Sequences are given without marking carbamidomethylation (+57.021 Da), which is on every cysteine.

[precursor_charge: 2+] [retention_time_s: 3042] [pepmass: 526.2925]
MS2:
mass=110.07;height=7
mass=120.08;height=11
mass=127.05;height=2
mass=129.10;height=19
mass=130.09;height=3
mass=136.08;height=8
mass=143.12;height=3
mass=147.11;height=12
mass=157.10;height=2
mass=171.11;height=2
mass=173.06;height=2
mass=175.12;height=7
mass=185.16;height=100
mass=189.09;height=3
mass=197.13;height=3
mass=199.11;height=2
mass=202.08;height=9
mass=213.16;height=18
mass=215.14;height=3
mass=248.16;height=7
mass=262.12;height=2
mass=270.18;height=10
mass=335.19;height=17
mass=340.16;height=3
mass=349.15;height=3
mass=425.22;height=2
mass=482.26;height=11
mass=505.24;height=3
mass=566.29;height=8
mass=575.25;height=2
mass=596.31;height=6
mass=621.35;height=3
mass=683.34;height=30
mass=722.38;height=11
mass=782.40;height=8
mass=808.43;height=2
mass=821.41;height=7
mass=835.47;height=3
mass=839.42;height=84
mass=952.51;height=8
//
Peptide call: VIGVSNFSTK [confident, 99%]
Modifications: none
Chemical formula: C47H78N12O15
Matched intensity: 84%
Cleavages seen: 9 of 9
Order taken from the database: none
What each peak is: immonium F at 120.08; y(1)-H2O at 129.10; y(1)-NH3 at 130.09; IG-CO internal at 143.12; y(1) at 147.11; GV internal at 157.10; IG internal at 171.11; a(2) at 185.16; ST internal at 189.09; SN internal at 202.08; b(2) at 213.16; y(2) at 248.16; NF internal at 262.12; b(3) at 270.18; y(3) at 335.19; SNF internal at 349.15; y(4) at 482.26; y(5) at 596.31; y(6) at 683.34; y(7) at 782.40; y(8)-H2O at 821.41; y(8) at 839.42; y(9) at 952.51

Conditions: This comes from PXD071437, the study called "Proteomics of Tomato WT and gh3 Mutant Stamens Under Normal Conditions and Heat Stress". Sample origin: Solanum lycopersicum. Conditions of this sample: strain: Micro-Tom; material: stamens from 10 mm floral buds. The protein sample was treated with trypsin for digestion. Measurements were performed with Q Exactive as the instrument.